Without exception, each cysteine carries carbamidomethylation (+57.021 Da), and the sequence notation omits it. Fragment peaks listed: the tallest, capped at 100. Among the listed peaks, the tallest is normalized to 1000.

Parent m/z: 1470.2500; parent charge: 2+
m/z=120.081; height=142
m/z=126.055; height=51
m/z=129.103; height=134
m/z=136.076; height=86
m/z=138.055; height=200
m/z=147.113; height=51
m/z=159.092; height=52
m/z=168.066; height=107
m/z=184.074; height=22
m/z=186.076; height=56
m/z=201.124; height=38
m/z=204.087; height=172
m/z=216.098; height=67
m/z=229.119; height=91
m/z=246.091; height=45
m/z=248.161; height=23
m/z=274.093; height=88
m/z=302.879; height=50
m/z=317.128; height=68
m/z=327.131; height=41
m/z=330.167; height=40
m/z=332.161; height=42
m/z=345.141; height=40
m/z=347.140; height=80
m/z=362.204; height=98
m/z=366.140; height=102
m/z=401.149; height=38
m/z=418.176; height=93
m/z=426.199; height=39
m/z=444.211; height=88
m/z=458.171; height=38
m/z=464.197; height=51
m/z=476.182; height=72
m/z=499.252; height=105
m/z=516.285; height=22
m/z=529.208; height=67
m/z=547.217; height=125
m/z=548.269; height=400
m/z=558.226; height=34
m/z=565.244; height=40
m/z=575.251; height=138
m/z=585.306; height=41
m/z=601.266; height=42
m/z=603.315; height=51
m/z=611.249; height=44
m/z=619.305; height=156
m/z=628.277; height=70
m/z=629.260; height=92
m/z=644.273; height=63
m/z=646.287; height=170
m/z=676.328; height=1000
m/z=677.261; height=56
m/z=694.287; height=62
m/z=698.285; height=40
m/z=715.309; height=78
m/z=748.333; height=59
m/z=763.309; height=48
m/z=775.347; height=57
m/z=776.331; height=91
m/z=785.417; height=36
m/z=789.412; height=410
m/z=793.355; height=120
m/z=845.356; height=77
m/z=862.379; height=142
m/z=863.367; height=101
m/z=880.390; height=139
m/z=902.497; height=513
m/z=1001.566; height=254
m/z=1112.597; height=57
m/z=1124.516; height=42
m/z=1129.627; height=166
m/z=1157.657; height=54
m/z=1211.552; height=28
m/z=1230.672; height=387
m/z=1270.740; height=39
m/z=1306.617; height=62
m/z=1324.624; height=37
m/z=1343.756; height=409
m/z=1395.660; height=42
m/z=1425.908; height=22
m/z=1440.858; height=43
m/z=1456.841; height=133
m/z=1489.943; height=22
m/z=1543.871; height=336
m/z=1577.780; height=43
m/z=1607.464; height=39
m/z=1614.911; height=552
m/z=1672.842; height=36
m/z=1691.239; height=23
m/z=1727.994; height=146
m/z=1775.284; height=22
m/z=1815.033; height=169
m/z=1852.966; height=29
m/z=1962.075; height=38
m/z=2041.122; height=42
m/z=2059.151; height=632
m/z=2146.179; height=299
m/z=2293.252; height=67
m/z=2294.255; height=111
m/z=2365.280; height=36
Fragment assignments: [(147.113, "y(1) +K"), (248.161, "y(2) +T"), (362.204, "y(3) +N"), (548.269, "y(5) +GE"), (619.305, "y(6) +A"), (676.328, "y(7) +G"), (789.412, "y(8) +L"), (902.497, "y(9) +L"), (1001.566, "y(10) +V"), (1129.627, "y(11) +Q"), (1230.672, "y(12) +T"), (1343.756, "y(13) +L"), (1456.841, "y(14) +L"), (1543.871, "y(15) +S"), (1614.911, "y(16) +A"), (1727.994, "y(17) +I"), (1815.033, "y(18) +S"), (2059.151, "y(20) +PF"), (2146.179, "y(21) +S"), (2293.252, "y(22) +F"), (229.119, "b(2) +VE"), (330.167, "b(3) +T"), (444.211, "b(4) +N"), (575.251, "b(5) +M"), (646.287, "b(6) +A"), (793.355, "b(7) +F"), (880.390, "b(8) +S"), (1124.516, "b(10) +PF"), (1211.552, "b(11) +S"), (1324.624, "b(12) +I"), (1395.660, "b(13) +A"), (129.103, "y(1)-H2O"), (1112.597, "y(11)-NH3"), (2041.122, "y(20)-H2O"), (426.199, "b(4)-H2O"), (558.226, "b(5)-NH3"), (628.277, "b(6)-H2O"), (629.260, "b(6)-NH3"), (775.347, "b(7)-H2O"), (776.331, "b(7)-NH3"), (862.379, "b(8)-H2O"), (863.367, "b(8)-NH3"), (1306.617, "b(12)-H2O"), (1577.780, "b(15)-H2O"), (201.124, "a(2)"), (216.098, "internal TN"), (246.091, "internal NM"), (317.128, "internal NMA"), (327.131, "internal ETN-H2O"), (332.161, "internal FSP"), (345.141, "internal ETN"), (347.140, "internal TNM"), (418.176, "internal TNMA"), (464.197, "internal NMAF"), (476.182, "internal ETNM"), (516.285, "internal PFSIA"), (603.315, "internal PFSIAS"), (120.081, "immonium F"), (2294.255, "y(22) iso1")]
Possible sequences:
* VETNMAFSPFSIASLLTQVLLGAGENTK with an M+1 precursor [highly likely, 90%]
Modified residues: none
Formula: C131H212N32O42S
Calculated mass: 2937.5158 Da
Observed mass: 2938.485 Da (M+1 peak)
Order not fixed by the main ion series: V1-E2, P9-F10, G24-E25

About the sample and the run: The origin of the sample is Homo sapiens. Sample conditions: material: blood plasma; clinical group: obesity; extract: undepleted plasma digest. The protease used was trypsin. Tandem mass spectra were obtained by HCD.